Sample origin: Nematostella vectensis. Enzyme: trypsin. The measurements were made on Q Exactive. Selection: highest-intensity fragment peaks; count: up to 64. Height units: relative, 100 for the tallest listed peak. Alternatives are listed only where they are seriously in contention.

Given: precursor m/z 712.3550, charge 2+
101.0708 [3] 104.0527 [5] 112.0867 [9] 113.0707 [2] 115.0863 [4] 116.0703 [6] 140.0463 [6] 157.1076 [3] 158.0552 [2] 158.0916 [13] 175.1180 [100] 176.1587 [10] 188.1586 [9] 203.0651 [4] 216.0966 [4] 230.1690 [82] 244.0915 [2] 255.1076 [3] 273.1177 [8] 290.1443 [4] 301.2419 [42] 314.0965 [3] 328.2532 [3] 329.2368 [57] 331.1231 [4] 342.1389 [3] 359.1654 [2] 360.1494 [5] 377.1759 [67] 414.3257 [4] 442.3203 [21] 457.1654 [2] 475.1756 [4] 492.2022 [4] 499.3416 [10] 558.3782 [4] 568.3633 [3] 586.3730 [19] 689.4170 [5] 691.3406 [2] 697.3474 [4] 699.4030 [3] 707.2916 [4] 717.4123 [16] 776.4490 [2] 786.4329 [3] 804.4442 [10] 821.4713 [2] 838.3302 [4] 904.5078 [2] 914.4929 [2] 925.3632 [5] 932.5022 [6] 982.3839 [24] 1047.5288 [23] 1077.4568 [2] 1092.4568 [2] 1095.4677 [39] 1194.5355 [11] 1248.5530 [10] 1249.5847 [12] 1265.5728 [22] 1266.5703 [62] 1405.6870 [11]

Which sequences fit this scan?
(tmt)-VLGSMSQDSDR (very strong)

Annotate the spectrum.
imm Q (101.0708), imm M (104.0527), imm R-17 (112.0867), y1-18 (157.1076), y1-17 (158.0916), y1 (175.1180), internal DS (203.0651), internal SQ (216.0966), intact tag (230.1690), internal QD (244.0915), y2-17 (273.1177), y2 (290.1443), a1 (301.2419), b1 (329.2368), internal SQD (331.1231), y3-18 (359.1654), y3-17 (360.1494), y3 (377.1759), a2 (414.3257), b2 (442.3203), y4-17 (475.1756), y4 (492.2022), b3 (499.3416), a4 (558.3782), b4-18 (568.3633), b4 (586.3730), a5 (689.4170), b5-18 (699.4030), y6 (707.2916), b5 (717.4123), a6 (776.4490), b6-18 (786.4329), b6 (804.4442), y7 (838.3302), a7 (904.5078), b7-18 (914.4929), y8 (925.3632), b7 (932.5022), y9 (982.3839), b8 (1047.5288), y10-18 (1077.4568), y10 (1095.4677), b10 (1249.5847)

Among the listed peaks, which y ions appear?
y1, y2, y3, y4, y6, y7, y8, y9 and y10.

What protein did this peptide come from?
Vinculin (NEMVEDRAFT_v1g245872, A7SKI3), residues 304 to 314.